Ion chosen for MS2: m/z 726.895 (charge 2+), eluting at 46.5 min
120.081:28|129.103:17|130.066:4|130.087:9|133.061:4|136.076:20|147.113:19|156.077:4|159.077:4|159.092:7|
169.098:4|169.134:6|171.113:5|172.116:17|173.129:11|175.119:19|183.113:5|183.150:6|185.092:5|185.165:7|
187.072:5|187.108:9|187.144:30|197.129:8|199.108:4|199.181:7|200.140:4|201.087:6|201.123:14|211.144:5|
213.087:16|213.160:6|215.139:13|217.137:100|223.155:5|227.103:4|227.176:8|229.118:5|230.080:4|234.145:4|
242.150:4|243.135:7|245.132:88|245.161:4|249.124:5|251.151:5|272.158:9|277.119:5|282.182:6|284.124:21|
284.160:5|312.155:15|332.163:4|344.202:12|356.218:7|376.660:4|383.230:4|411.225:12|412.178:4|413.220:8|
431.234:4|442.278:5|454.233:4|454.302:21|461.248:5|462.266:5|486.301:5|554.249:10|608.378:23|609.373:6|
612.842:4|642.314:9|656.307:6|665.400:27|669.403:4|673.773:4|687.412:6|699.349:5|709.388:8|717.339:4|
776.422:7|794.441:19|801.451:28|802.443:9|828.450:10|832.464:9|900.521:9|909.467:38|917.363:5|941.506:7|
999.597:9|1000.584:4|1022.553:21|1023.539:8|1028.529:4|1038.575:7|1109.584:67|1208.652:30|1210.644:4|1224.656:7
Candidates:
1. MLVSLDEGPGPPIK | 99%
Molecular formula: C65H109N15O20S
Backbone bonds with an ion: 9 of 13
Precursor neutral mass: 1451.775 Da
Termini: one end was not made by the enzyme
Order not shown by the fragments: M1-L2, P9-G10, P11-I13
Ion assignments:
* 129.10 = y(1)-H2O
* 130.09 = y(1)-NH3
* 147.11 = y(1)
* 159.08 = int(EG-CO)
* 169.10 = int(VS-H2O)
* 173.13 = int(SL-CO)
* 183.11 = int(SL-H2O)
* 183.15 = int(PI-CO)
* 185.17 = int(LV-CO)
* 187.07 = int(EG)
* 187.11 = int(VS)
* 201.12 = int(SL)
* 211.14 = int(PI)
* 213.16 = int(LV)
* 217.14 = a(2)
* 229.12 = int(LD)
* 245.13 = b(2)
* 284.12 = int(EGP)
* 344.20 = b(3)
* 413.22 = b(4)-H2O
* 431.23 = b(4)
* 454.30 = y(4)
* 608.38 = y(6)
* 665.40 = y(7)
* 794.44 = y(8)
* 909.47 = y(9)
* 1022.55 = y(10)
* 1109.58 = y(11)
* 1208.65 = y(12)

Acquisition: Sample source (organism): Homo sapiens. Experimental condition: strain: HBMEC (human brain microvascular endothelial cells). enzyme=trypsin. Instrument used: Q Exactive HF. Fragmentation used: HCD.